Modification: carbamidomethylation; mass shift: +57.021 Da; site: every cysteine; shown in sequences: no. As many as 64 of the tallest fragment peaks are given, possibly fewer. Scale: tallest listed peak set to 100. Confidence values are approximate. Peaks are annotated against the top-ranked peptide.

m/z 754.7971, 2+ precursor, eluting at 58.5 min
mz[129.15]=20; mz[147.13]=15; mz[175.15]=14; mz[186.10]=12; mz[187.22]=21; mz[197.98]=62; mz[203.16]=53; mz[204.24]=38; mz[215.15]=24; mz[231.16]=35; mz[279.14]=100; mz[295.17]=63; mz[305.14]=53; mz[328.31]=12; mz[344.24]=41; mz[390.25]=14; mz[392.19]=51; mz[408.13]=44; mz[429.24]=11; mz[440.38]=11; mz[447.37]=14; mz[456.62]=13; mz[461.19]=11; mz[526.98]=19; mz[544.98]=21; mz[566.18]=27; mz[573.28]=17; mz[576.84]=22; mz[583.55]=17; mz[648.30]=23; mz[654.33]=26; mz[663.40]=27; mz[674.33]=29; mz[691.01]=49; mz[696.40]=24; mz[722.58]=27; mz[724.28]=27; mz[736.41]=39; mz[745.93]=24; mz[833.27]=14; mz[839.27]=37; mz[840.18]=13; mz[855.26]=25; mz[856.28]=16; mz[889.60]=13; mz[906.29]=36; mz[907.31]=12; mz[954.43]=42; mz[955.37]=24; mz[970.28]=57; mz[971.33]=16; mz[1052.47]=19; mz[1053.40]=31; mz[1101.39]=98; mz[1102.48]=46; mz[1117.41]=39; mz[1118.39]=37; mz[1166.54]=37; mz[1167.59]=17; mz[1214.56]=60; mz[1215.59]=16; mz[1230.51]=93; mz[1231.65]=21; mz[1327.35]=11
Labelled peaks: y1-H2O 129.15, y1 147.13, y2-H2O 186.10, b2 279.14, y3 305.14, b3 392.19, y5 566.18, b5 654.33, precursor-H2O^2+ 745.93, y7 855.26, y7 M+1 856.28, y8 970.28, y8 M+1 971.33, y9 1117.41, y10 1230.51, y10 M+1 1231.65
Plausible peptides: {"M[+15.9949]MLFDCENM[+15.9949]TGK": "low", "MM[+15.9949]LFDCENM[+15.9949]TGK": "very low", "M[+15.9949]M[+15.9949]LFDCENMTGK": "very low"}
The site of the modification is ambiguous.
Observed mass: 1507.580 Da

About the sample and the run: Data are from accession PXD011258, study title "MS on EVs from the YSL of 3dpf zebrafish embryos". Sampled organism(s): Danio rerio. Embryos dissociated with collagenase I; exosomes isolated from supernatant by ultracentrifugation; GFP-trap enrichment; nanoLC C18 100 min gradient on Orbitrap Fusion, HCD with ion trap MS2. Proteolysis: trypsin. Spectra were recorded on LTQ Orbitrap using HCD fragmentation. The fragment scans are low resolution (about ±0.5 m/z).